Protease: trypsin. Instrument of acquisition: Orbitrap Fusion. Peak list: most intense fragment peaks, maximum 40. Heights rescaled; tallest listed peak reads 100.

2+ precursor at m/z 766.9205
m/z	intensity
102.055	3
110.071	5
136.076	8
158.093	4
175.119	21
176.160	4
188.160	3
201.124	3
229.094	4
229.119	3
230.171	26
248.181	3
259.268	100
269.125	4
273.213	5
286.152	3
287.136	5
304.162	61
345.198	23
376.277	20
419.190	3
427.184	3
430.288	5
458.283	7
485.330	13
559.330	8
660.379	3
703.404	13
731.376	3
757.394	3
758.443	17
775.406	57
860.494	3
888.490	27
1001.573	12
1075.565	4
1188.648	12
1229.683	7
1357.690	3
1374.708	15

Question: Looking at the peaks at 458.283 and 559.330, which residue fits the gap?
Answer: gap=101.047; residue=threonine (T); residue mass=101.048

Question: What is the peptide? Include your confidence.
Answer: [TMT6plex]-DLTTDLIIN[Deamidated]ER
Chance of being right: 0.99

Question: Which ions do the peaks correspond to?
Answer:
| m/z | ion |
|---|---|
| 304.162 | y2 |
| 775.406 | b5 |
| 888.490 | b6 |
| 230.171 | cleaved tag |
| 345.198 | b1 |
| 175.119 | y1 |
| 758.443 | y6 |
| 1001.573 | b7 |
| 1188.648 | y10 |
| 559.330 | b3 |
| 458.283 | b2 |
| 1229.683 | b9 |
| 430.288 | a2 |
| 287.136 | y2-NH3 |
| 1075.565 | y9 |
| 158.093 | y1-NH3 |
| 860.494 | a6 |
| 201.124 | DL-CO internal |
| 229.119 | DL internal |
| 286.152 | y2-H2O |
| 660.379 | b4 |
| 419.190 | y3 |
| 757.394 | b5-H2O |
| 102.055 | Imm-E |

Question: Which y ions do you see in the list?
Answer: y1, y2, y3, y6, y9 and y10.